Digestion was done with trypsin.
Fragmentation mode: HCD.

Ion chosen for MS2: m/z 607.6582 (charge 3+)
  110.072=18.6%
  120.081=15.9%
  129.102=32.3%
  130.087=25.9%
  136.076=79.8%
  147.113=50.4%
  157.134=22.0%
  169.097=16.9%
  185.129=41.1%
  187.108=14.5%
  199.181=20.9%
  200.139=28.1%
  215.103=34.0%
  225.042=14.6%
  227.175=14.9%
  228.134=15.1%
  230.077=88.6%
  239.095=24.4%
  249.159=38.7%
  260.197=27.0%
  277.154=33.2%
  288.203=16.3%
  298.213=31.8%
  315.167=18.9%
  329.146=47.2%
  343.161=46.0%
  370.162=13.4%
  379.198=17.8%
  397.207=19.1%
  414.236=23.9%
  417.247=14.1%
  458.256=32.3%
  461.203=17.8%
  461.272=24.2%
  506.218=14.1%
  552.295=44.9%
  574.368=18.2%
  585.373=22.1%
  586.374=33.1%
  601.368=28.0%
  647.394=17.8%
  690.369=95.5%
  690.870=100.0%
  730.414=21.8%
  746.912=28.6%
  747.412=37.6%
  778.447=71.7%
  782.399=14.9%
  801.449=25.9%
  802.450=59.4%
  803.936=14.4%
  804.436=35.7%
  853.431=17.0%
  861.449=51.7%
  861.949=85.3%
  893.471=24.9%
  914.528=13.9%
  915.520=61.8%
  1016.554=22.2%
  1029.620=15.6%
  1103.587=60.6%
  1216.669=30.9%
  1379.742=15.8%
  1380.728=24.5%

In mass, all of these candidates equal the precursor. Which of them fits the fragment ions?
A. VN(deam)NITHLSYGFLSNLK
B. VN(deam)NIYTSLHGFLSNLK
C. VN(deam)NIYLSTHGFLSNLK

C fits best. In terms of matched b and y ions, the counts are 12 for A, 14 for B and 16 for C.

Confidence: 95%
Ions assigned: 690.870 y12++ M+1, 690.369 y12++, 230.077 internal N(deam)N, 861.949 y15++ M+1, 136.076 Y immonium, 778.447 y7, 1103.587 y10, 861.449 y15++, 147.113 y1, 329.146 b3, 343.161 internal N(deam)NI, 552.295 y10++, 249.159 internal IY-CO, 747.412 y13++ M+1, 215.103 b2, 277.154 internal IY, 129.102 y1-H2O, 458.256 y8++, 1216.669 y11, 746.912 y13++, 200.139 internal NI-CO, 260.197 y2, 130.087 y1-NH3, 461.272 y4, 1016.554 y9, 315.167 internal LSN, 110.072 H immonium, 120.081 F immonium, 1379.742 y12, 228.134 internal NI, 187.108 a2, 803.936 y14++